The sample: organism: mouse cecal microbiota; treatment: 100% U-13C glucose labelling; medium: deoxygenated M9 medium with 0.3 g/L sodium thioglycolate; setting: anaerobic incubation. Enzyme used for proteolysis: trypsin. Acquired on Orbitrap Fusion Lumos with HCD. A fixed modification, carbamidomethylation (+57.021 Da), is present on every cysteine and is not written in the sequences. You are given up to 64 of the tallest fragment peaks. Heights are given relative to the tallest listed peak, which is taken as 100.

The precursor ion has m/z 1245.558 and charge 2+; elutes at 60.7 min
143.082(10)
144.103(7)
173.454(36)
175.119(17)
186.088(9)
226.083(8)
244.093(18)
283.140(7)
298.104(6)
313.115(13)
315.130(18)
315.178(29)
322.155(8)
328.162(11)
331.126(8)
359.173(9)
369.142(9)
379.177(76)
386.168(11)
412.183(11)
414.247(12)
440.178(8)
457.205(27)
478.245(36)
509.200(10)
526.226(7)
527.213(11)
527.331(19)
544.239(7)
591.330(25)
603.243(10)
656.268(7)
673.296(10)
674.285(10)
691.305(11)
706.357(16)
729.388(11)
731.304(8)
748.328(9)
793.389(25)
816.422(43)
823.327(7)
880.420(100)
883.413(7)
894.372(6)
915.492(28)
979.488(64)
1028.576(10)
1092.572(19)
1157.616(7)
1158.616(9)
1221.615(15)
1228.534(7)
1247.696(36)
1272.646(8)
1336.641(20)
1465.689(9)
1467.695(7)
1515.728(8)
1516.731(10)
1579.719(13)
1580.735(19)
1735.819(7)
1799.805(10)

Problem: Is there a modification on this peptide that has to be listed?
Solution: Yes. What should be reported: oxidation on M22.

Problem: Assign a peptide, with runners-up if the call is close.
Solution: AAANESFGYNEDEIVSSDIVGM(+15.99)R [confident, 99%]

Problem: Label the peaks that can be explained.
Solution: 143.082 (b2) | 175.119 (y1) | 186.088 (int AN) | 226.083 (int NE-H2O) | 244.093 (int NE) | 313.115 (int NES-H2O) | 315.130 (int ANE) | 315.178 (y3-CH4SO) | 322.155 (y2) | 328.162 (b4) | 331.126 (int NES) | 379.177 (y3) | 386.168 (int AANE) | 414.247 (y4-CH4SO) | 440.178 (b5-NH3) | 457.205 (b5) | 478.245 (y4) | 526.226 (b6-H2O) | 527.213 (b6-NH3) | 527.331 (y5-CH4SO) | 544.239 (b6) | 591.330 (y5) | 673.296 (b7-H2O) | 674.285 (b7-NH3) | 691.305 (b7) | 706.357 (y6) | 729.388 (y7-CH4SO) | 731.304 (b8-NH3) | 748.328 (b8) | 793.389 (y7) | 816.422 (y8-CH4SO) | 880.420 (y8) | 894.372 (b9-NH3) | 915.492 (y9-CH4SO) | 979.488 (y9) | 1028.576 (y10-CH4SO) | 1092.572 (y10) | 1157.616 (y11-CH4SO) | 1158.616 (y11-CH4SO M+1) | 1221.615 (y11) | 1272.646 (y12-CH4SO) | 1336.641 (y12) | 1465.689 (y13) | 1515.728 (y14-CH4SO) | 1516.731 (y14-CH4SO M+1) | 1579.719 (y14) | 1580.735 (y14 M+1) | 1735.819 (y16-CH4SO) | 1799.805 (y16)

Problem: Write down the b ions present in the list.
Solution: b2, b4, b5, b6, b7 and b8.